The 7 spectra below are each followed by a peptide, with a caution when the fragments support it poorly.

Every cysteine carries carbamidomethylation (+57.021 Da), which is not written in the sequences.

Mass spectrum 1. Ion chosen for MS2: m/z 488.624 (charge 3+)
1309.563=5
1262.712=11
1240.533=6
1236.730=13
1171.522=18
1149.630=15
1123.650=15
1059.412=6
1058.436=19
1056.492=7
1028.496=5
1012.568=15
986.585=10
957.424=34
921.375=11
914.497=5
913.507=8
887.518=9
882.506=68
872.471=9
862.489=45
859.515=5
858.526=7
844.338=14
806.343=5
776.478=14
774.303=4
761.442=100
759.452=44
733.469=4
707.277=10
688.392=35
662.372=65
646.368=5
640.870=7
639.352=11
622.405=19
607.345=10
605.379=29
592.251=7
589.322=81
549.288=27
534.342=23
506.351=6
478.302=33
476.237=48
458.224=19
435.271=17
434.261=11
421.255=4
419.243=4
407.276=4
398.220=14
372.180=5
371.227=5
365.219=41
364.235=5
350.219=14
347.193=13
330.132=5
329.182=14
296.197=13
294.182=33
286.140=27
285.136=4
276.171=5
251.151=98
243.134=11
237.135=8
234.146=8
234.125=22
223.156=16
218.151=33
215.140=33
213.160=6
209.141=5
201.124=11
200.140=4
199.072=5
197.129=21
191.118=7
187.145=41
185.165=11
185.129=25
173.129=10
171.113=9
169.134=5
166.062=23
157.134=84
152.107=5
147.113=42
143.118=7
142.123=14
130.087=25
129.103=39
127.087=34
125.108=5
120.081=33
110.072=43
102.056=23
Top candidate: ALLHVAK[Carbamyl]VIEEAK
Assignment confidence: highly likely
PTMs: carbamylation on K7
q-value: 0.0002
Fragment assignments:
* 157.134 = a2
* 589.322 = y5
* 476.237 = y4
* 759.452 = b7-NH3
* 110.072 = Imm-H
* 147.113 = y1
* 129.103 = y1-H2O
* 688.392 = y6
* 218.151 = y2
* 605.379 = b6
* 130.087 = y1-NH3
* 185.129 = b2
* 102.056 = Imm-E
* 534.342 = b5
* 458.224 = y4-H2O
* 435.271 = b4
* 1149.630 = y10-NH3
* 1012.568 = y9-NH3
* 329.182 = y3-H2O
* 776.478 = b7
* 350.219 = internal-LHV
* 347.193 = y3
* 201.124 = y2-NH3
* 1262.712 = y11-NH3
* 913.507 = y8-NH3
* 858.526 = b8-NH3
* 372.180 = internal-IEE
* 364.235 = internal-LLH
* 330.132 = internal-EEA
* 200.140 = y2-H2O
* 407.276 = a4
* 421.255 = internal-LHVA

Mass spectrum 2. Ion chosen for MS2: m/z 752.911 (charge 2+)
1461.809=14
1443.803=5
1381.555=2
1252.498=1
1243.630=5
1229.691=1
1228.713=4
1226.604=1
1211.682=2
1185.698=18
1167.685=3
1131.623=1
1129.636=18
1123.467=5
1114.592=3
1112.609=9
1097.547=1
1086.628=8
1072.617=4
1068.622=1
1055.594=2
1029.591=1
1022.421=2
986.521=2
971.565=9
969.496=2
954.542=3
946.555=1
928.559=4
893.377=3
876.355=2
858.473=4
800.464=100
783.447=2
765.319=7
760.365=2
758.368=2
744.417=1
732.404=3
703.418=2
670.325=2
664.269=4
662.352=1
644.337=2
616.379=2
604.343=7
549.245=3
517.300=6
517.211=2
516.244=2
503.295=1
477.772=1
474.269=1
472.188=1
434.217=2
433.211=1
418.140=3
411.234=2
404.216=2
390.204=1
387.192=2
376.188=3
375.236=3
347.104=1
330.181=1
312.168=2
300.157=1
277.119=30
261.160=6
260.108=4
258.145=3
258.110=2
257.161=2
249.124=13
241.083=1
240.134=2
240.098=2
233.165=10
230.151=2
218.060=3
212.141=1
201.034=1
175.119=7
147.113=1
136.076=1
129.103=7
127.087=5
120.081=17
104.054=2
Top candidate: FEVGTK[Carbamyl]PVTQTVR
Assignment confidence: highly likely
PTMs: carbamylation on K6
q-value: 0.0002
Fragment assignments:
* 800.464 = y7
* 277.119 = b2
* 1129.636 = y10
* 120.081 = Imm-F
* 249.124 = a2
* 971.565 = y8
* 1112.609 = y10-NH3
* 604.343 = y5
* 175.119 = y1
* 1072.617 = y9
* 1228.713 = y11
* 258.145 = internal-VGT
* 376.188 = b3
* 954.542 = y8-NH3
* 375.236 = y3
* 312.168 = internal-GTK[Carbamyl]-H2O
* 1211.682 = y11-NH3
* 257.161 = y2-NH3
* 516.244 = b5-H2O
* 1055.594 = y9-NH3
* 240.134 = internal-VGT-H2O
* 703.418 = y6
* 433.211 = b4
* 503.295 = y4
* 330.181 = internal-GTK[Carbamyl]
* 477.772 = y8-NH3^2+

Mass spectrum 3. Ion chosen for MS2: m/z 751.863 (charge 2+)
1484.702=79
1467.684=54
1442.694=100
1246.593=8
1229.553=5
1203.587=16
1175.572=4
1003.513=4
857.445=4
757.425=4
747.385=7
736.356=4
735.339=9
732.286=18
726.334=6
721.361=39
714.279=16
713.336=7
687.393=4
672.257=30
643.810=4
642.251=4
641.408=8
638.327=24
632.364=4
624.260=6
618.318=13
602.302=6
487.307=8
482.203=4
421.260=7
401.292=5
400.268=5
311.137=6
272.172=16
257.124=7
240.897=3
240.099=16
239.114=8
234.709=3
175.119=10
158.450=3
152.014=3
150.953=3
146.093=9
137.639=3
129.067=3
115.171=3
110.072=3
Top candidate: QQAGDESEK[Carbamyl]SKPR
Assignment confidence: more likely than not
Fragment assignments:
* 272.172 = y2
* 240.099 = b2-NH3
* 175.119 = y1
* 239.114 = b2-H2O
* 487.307 = y4
* 1246.593 = y11
* 257.124 = b2
* 311.137 = b3-NH3
* 400.268 = y3
* 1229.553 = y11-NH3
* 1003.513 = y8
* 1175.572 = y10
* 482.203 = b5-H2O
* 857.445 = y7-NH3

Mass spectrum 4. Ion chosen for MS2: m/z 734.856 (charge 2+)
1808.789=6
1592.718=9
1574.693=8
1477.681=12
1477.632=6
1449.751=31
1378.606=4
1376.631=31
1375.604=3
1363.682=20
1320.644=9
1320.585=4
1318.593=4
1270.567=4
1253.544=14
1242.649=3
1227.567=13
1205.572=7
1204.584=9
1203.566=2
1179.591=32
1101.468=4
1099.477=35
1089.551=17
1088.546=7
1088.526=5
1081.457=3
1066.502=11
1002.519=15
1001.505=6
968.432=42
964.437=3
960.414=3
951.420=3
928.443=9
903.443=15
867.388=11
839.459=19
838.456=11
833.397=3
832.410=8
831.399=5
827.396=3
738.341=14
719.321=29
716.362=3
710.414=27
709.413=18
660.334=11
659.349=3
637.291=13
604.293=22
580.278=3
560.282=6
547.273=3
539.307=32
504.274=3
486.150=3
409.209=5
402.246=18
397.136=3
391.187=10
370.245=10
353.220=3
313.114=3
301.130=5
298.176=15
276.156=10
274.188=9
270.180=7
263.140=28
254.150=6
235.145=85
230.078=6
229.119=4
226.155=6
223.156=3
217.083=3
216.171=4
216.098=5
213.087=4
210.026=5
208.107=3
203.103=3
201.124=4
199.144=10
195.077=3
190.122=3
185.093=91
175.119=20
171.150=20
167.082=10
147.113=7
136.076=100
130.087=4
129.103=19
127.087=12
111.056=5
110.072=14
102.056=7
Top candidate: VVK[Carbamyl]MTETGGNFDK
Assignment confidence: highly likely
PTMs: carbamylation on K3
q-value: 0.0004
Fragment assignments:
* 968.432 = y9
* 1099.477 = y10
* 604.293 = b11^2+
* 171.150 = a2
* 129.103 = y1-H2O
* 738.341 = y7
* 1253.544 = y11-NH3
* 637.291 = y6
* 867.388 = y8
* 199.144 = b2
* 370.245 = b3
* 147.113 = y1
* 102.056 = Imm-E
* 409.209 = y3
* 1270.567 = y11
* 130.087 = y1-NH3
* 580.278 = y5
* 1081.457 = y10-H2O
* 353.220 = b3-NH3

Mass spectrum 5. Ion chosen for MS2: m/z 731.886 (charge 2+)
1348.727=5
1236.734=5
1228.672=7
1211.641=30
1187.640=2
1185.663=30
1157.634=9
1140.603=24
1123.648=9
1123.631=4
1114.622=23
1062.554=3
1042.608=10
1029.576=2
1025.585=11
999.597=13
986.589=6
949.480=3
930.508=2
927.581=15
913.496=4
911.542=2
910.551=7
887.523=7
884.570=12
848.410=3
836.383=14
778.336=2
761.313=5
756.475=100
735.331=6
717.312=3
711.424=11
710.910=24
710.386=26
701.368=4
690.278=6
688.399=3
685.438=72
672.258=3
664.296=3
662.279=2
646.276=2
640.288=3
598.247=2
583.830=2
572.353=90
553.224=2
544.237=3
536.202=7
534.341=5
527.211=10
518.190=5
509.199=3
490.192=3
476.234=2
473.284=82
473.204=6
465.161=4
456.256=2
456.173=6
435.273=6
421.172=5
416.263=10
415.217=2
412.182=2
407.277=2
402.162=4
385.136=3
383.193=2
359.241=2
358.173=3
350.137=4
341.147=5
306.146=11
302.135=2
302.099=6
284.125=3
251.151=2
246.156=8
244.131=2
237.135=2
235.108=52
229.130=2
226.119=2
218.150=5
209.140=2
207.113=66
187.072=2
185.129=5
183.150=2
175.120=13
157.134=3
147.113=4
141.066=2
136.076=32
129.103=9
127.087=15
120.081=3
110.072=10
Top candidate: AYADDK[Carbamyl]AIVGGIAR
Assignment confidence: highly likely
PTMs: carbamylation on K6
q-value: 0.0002
Fragment assignments:
* 756.475 = y8
* 572.353 = y6
* 473.284 = y5
* 685.438 = y7
* 207.113 = a2
* 235.108 = b2
* 136.076 = Imm-Y
* 1211.641 = y12-NH3
* 1140.603 = y11-NH3
* 927.581 = y9
* 175.120 = y1
* 306.146 = b3
* 1025.585 = y10-NH3
* 416.263 = y4
* 1042.608 = y10
* 1157.634 = y11
* 246.156 = y2
* 536.202 = b5
* 1228.672 = y12
* 910.551 = y9-NH3
* 690.278 = b6-NH3
* 302.099 = internal-ADD
* 761.313 = b7-NH3
* 185.129 = internal-AI
* 421.172 = b4
* 518.190 = b5-H2O
* 350.137 = internal-YAD
* 402.162 = internal-DDK[Carbamyl]
* 465.161 = internal-YADD
* 157.134 = internal-AI-CO
* 358.173 = internal-DK[Carbamyl]A
* 359.241 = y3
* 187.072 = internal-AD
* 229.130 = y2-NH3
* 778.336 = b7
* 456.256 = y5-NH3

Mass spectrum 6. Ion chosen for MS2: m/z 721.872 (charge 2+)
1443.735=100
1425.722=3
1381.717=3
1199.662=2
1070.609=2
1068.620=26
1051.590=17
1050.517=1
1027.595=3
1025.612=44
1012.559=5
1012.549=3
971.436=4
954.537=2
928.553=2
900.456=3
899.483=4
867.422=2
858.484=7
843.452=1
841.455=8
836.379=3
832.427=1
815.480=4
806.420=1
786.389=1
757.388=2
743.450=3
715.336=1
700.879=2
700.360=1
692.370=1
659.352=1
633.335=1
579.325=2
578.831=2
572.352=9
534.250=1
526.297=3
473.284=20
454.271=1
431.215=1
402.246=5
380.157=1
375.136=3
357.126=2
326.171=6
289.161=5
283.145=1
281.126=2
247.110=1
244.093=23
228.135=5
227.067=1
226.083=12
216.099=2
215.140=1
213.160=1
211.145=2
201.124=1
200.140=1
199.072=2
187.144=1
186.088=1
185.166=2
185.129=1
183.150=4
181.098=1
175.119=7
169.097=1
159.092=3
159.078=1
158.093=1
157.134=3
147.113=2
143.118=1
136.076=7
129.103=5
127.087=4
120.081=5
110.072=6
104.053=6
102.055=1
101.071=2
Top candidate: ENMPLDK[Carbamyl]VALNR
Assignment confidence: highly likely
PTMs: carbamylation on K7
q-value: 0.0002
Fragment assignments:
* 1068.620 = y9
* 244.093 = b2
* 473.284 = y4
* 1051.590 = y9-NH3
* 226.083 = b2-H2O
* 572.352 = y5
* 841.455 = y7-NH3
* 175.119 = y1
* 858.484 = y7
* 326.171 = internal-PLD
* 104.053 = Imm-M
* 402.246 = y3
* 289.161 = y2
* 526.297 = y9-NH3^2+
* 743.450 = y6
* 375.136 = b3
* 1199.662 = y10
* 216.099 = a2
* 954.537 = y8-NH3
* 357.126 = b3-H2O
* 102.055 = a1
* 227.067 = b2-NH3
* 158.093 = y1-NH3

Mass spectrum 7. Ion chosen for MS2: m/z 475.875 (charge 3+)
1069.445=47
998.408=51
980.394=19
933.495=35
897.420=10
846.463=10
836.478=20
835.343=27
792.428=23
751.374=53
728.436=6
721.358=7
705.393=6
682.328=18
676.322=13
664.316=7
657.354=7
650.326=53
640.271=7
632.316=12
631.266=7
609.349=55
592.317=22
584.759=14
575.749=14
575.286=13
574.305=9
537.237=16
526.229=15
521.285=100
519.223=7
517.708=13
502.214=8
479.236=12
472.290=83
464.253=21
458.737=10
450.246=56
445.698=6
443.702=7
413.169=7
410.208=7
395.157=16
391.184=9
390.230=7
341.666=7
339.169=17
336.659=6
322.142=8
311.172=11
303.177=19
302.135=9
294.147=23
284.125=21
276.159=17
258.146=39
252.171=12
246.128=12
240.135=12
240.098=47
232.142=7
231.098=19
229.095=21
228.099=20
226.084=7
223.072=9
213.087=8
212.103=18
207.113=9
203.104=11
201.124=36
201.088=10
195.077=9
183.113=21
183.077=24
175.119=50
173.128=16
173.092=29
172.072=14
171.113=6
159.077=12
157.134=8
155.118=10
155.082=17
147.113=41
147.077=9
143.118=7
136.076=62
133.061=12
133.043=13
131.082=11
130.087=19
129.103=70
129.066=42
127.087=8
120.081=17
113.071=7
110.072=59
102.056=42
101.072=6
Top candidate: EQVAYYKEDEK with an aluminium ion in place of three protons (+23.958 Da) (unlocalised)
Assignment confidence: highly likely
Fragment assignments:
* 129.103 = y1-H2O
* 136.076 = Imm-Y
* 998.408 = y7
* 1069.445 = y8
* 240.098 = b2-H2O
* 102.056 = a1
* 147.113 = y1
* 258.146 = y2-H2O
* 835.343 = y6
* 130.087 = y1-NH3
* 980.394 = y7-H2O
* 276.159 = y2
* 339.169 = b3-H2O
* 584.759 = y9^2+
* 575.749 = y9-H2O^2+
* 391.184 = y3
* 640.271 = y10-NH3^2+
* 410.208 = b4-H2O
* 101.072 = Imm-Q

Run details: Derived from Enterobacter cloacae. Proteins were cut into peptides with trypsin. Instrument = Q Exactive Plus. Fragments with a clear isotope pattern were recalculated as singly charged ions.